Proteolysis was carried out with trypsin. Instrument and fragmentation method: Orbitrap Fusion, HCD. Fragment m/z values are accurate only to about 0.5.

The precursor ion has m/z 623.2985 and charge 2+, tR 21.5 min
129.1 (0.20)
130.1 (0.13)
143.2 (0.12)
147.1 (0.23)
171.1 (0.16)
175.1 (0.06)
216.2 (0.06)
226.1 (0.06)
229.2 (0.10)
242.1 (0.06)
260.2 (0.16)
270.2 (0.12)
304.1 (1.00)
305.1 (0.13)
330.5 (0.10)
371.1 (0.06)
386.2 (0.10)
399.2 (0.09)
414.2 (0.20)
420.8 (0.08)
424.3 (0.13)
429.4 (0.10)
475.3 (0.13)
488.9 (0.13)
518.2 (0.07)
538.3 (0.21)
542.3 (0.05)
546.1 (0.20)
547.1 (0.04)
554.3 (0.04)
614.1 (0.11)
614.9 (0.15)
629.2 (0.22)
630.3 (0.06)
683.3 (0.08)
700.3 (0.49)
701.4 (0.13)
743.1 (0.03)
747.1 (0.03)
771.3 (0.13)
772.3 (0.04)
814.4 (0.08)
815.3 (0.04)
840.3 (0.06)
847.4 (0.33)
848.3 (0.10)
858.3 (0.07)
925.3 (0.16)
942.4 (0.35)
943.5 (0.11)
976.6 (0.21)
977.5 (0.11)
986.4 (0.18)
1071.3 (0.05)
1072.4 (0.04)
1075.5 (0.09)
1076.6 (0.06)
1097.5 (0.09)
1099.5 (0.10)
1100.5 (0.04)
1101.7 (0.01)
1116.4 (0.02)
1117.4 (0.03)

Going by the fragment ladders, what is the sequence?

The neutral mass calculated from the precursor m/z 623.2985 and charge 2+ is 1244.582 Da.

y ladder, starting at 19.018 for water plus a proton, read from the C-terminus:
y2 260.2: +241.2 = a gap that may be K/Q + L/I (this step gives no order)
y4 475.3: +215.1 = a gap that may be K/Q + S, or N + T (this step gives no order)
y6 700.3: +225.0 = a gap that may be K/Q + P (this step gives no order)
y7 814.4: +114.1 = N
y8 942.4: +128.0 = K/Q
Step from the final y ion to the whole peptide (MH+): 303.2 = a gap that may be F + R, or M(+15.99) + R (this step gives no order)

Starting from a proton (1.007), the b series reads from the N-terminus:
b(n) 175.1: +174.1 = a gap that may be A + C, or S + S (this step gives no order)
b(n) 304.1: +129.0 = E
b(n) 546.1: +242.0 = a gap that may be E + L/I, or K/Q + N (this step gives no order)
b(n) 771.3: +225.2 = a gap that may be K/Q + P (this step gives no order)
b(n) 858.3: +87.0 = S
b(n) 986.4: +128.1 = K/Q
b(n) 1099.5: +113.1 = L/I
From the last b ion up to MH+ less water: 128.1 = K/Q

That gives (174.1 Da)E(K/Q)N(225.2 Da)S(K/Q)L(K/Q); these steps do not settle the rest. L = Leu or Ile.

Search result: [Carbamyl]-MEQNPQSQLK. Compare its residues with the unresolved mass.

174.1 Da is [Carbamyl]-M, whose residues add up to 174.046.
225.2 Da is PQ, whose residues add up to 225.111.
Whole peptide: calculated 1244.582 Da, measured 1244.582.

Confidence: 0.85
Peak identities: 129.1 (y1-H2O); 147.1 (y1 or a1); 175.1 (b1); 242.1 (y2-H2O); 260.2 (y2); 304.1 (b2); 371.1 (y3-NH3); 414.2 (b3-H2O); 475.3 (y4); 518.2 (a4); 546.1 (b4); 547.1 (b4 isotope); 614.1 (precursor-H2O 2+); 683.3 (y6-NH3); 700.3 (y6); 701.4 (y6 isotope); 771.3 (b6); 772.3 (b6 isotope); 814.4 (y7); 815.3 (y7 isotope); 840.3 (b7-H2O); 858.3 (b7); 942.4 (y8); 943.5 (y8 isotope); 986.4 (b8); 1099.5 (b9); 1100.5 (b9 isotope)